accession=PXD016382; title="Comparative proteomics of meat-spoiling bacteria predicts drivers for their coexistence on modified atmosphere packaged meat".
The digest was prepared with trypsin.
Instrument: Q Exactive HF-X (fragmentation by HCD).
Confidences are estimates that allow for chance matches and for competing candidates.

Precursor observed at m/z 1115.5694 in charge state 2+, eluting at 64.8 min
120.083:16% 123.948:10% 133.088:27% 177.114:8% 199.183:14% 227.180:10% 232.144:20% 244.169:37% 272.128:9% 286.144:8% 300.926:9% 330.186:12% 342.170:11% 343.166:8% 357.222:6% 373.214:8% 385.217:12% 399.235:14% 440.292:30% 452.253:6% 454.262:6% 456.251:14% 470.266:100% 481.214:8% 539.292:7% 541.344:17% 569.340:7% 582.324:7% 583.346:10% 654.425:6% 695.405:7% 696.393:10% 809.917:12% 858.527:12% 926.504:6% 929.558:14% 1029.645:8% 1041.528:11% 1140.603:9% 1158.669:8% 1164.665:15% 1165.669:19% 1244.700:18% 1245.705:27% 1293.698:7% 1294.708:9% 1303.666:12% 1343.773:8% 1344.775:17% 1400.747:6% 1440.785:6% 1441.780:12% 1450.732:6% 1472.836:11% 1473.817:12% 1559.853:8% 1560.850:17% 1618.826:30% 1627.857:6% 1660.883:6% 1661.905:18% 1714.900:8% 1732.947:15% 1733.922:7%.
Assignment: ISFYTPAFYVDMVELAHAR - 0.90
PTMs: none
Monoisotopic mass: 2229.0929 Da
Mass error: +14.1 ppm
Matched intensity: 15%
Taxon: Carnobacterium divergens
Measured neutral mass: 2229.124 Da
Order not shown by the fragments: I1-T5, P6-A7, M12-V13, E14-L15, A16-R19
Assigned peaks:
m/z 120.083: immonium F
m/z 330.186: b3-H2O
m/z 454.262: y4
m/z 696.393: y6
m/z 809.917: y14++
m/z 926.504: y8
m/z 1041.528: y9
m/z 1140.603: y10
m/z 1303.666: y11
m/z 1450.732: y12
m/z 1618.826: y14
Probably co-isolated: VSESLSWFEPEILEIPPEK/2 at m/z 1115.09, with y3 373.214, y4 470.266, y10 1164.665, y12 1440.785